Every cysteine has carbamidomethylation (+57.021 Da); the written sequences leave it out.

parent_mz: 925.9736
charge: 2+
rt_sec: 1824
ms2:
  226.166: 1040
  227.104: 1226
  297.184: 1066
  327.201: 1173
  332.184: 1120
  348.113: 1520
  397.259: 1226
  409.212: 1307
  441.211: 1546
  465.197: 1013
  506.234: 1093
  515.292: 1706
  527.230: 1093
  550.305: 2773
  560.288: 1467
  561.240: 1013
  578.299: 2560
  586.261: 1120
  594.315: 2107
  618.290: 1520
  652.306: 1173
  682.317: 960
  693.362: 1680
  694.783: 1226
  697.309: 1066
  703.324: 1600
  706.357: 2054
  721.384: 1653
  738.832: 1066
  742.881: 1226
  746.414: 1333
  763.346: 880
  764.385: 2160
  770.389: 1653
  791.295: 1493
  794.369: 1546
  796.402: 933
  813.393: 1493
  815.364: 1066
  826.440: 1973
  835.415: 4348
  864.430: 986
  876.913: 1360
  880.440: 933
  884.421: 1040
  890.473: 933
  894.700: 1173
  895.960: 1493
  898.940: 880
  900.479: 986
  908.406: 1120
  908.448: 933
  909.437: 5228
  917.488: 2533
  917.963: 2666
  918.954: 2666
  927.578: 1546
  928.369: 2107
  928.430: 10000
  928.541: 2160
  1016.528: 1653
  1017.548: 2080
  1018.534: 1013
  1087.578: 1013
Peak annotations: 1016.528 y10, 1087.578 y11 +A, 890.473 y17²⁺, 578.299 b6, 764.385 b7 +W, 835.415 b8 +A, 560.288 b6-H2O, 550.305 a6
Call: ALQAGHWAPSVGLTDATR
Probability: 60%
Alternative assignments: anything else [40%]
Neutral mass: 1849.933 Da

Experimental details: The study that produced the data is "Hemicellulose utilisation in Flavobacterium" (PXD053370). Sample from Flavobacterium sp. F52. Proteolysis: trypsin. Acquisition instrument: Orbitrap Fusion.